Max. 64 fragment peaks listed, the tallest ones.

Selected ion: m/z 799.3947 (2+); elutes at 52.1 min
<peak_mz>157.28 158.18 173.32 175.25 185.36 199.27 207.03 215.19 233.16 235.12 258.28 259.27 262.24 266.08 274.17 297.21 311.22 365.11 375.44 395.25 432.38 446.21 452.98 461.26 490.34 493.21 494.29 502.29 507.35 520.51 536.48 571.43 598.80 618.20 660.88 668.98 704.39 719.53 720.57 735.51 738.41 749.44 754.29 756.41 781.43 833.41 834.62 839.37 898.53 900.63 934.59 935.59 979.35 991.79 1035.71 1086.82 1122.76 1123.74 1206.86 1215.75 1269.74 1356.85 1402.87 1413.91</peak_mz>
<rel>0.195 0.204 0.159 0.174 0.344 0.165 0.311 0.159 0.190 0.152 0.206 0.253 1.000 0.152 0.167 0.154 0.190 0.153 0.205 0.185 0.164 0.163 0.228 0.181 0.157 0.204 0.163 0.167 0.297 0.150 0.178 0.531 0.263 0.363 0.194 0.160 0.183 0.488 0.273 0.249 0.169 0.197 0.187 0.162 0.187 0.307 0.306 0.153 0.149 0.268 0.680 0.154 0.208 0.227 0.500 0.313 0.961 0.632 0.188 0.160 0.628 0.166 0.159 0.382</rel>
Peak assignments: 175.25 y1 +R; 262.24 y2 +S; 490.34 y4 +LD; 618.20 y5 +Q; 719.53 y6 +T; 833.41 y7 +N; 934.59 y8 +T; 1035.71 y9 +T; 1122.76 y10 +S; 1269.74 y11 +F; 1356.85 y12 +S; 1413.91 y13 +G; 185.36 b2 +LA; 158.18 y1-NH3; 311.22 b4-H2O; 157.28 a2 or y1-H2O; 720.57 y6 isotope; 935.59 y8 isotope; 1123.74 y10 isotope
Best hit: LAGSFSTTNTQLDSR
P(correct): 99%
Molecular formula: C66H108N20O26; Calculated mass: 1596.7744 Da; Bonds covered: 12 of 14; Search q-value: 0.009; Protein match: Outer membrane protein SlpA (slpA, Q9RRB6); Protein positions: 995-1009; Taxon: Deinococcus radiodurans; Precursor neutral mass: 1596.775 Da; Residues the ladder does not order: L1-A2, L12-D13

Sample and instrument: For digestion, trypsin was used. Note that fragmentation was by HCD. Fragment m/z values are accurate only to about 0.5.